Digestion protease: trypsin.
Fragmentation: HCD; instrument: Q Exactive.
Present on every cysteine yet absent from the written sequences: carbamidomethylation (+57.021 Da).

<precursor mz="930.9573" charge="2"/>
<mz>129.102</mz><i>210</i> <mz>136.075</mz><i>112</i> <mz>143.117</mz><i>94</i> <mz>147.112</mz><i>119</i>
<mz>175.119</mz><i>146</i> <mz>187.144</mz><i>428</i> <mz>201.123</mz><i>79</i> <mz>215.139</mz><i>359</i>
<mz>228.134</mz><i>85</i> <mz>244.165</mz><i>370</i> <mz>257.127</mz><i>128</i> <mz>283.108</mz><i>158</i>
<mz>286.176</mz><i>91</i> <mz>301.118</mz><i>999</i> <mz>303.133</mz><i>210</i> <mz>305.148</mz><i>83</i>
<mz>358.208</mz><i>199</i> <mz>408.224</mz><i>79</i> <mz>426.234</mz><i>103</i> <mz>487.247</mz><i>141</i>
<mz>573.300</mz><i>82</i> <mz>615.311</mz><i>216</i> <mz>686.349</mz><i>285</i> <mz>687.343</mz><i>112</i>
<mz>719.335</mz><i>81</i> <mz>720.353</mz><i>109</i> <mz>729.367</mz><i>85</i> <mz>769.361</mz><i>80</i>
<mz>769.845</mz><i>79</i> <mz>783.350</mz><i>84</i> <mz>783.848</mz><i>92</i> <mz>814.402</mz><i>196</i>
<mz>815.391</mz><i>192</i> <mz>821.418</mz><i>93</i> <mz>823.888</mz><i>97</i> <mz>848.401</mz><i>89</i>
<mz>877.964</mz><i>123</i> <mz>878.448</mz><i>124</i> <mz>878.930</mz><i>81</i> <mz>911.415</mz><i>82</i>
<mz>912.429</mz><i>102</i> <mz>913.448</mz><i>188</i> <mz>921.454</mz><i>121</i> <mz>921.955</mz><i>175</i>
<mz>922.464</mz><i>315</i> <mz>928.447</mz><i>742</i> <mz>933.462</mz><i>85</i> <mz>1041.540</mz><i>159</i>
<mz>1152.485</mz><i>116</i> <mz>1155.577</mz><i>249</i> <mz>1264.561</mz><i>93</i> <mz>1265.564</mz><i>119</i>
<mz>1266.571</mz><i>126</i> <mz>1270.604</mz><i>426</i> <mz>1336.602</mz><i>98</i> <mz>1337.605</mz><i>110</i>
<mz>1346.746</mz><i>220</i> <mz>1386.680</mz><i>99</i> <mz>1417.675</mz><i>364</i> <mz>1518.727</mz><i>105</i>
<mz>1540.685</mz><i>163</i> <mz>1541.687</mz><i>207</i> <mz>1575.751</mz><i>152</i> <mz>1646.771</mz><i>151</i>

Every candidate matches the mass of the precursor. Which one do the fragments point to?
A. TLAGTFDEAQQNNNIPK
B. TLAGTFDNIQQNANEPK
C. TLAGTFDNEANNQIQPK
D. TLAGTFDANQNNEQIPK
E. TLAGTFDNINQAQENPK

E.

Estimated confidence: 0.99
Matched peaks:
y1: 147.112
y2: 244.165
y3: 358.208
y4: 487.247
y5: 615.311
y6: 686.349
y7: 814.402
y8: 928.447
y9: 1041.540
y10: 1155.577
y11: 1270.604
y12: 1417.675
y13: 1518.727
y14: 1575.751
y15: 1646.771
y15++: 823.888
b2: 215.139
b3: 286.176
b9: 933.462
y1-H2O: 129.102
y8-NH3: 911.415
y15-NH3++: 815.391
b5-H2O: 426.234
b6-H2O: 573.300
a2: 187.144
precursor-H2O++: 921.955
int NI: 228.134
precursor-H2O++ isotope: 922.464